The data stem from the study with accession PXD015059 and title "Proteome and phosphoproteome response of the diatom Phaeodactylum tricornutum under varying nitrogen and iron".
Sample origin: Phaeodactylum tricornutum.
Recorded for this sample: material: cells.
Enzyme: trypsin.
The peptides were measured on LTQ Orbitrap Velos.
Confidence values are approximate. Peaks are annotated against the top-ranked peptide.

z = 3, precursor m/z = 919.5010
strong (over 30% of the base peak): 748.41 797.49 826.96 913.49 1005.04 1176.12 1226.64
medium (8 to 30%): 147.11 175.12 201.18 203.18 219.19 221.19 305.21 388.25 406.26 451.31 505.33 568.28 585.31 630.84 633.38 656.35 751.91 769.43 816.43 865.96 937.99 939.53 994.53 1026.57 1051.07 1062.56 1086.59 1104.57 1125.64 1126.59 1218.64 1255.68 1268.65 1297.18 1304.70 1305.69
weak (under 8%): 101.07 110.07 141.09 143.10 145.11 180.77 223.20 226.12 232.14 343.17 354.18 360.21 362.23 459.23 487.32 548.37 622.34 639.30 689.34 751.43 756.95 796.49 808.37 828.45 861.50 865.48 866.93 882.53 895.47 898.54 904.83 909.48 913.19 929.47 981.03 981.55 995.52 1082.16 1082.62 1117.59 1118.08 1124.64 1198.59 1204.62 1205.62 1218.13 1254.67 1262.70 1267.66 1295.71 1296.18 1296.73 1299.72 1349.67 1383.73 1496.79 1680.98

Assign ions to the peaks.
1005.04	y18(2+)
913.49	precursor-18(3+)
826.96	y15(2+)
1176.12	y21(2+)
748.41	b4
585.31	y5
406.26	b1
1086.59	b17(2+)
1126.59	y20(2+)
1026.57	y10
994.53	b15(2+)
816.43	b11(2+)
1051.07	b16(2+)
656.35	y6
769.43	y7
937.99	b14(2+)
1104.57	b7
939.53	y9
751.91	b10(2+)
505.33	b2
1255.68	y12 13C
568.28	y5-17
1125.64	y11
865.96	b12(2+)
630.84	b8(2+)
1062.56	y19(2+)
633.38	b3
305.21	whole tag
175.12	y1
1254.67	y12
909.48	b13(2+)
1118.08	y20-17(2+)
1496.79	y14
865.48	y8-17
1383.73	y13
226.12	int PQ
232.14	y2
487.32	b2-18
1117.59	y20-18(2+)
354.18	int PQQ
622.34	b8-17(2+)
929.47	b14-17(2+)
343.17	y3-17
861.50	b5
101.07	Imm-Q

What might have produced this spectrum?
1. [iTRAQ8plex]-TVQDLQDRIEEVSGILAPQQGR - 99%

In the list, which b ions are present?
b1, b2, b3, b4, b5, b7, b8, b10, b11, b12, b13, b14, b15, b16 and b17.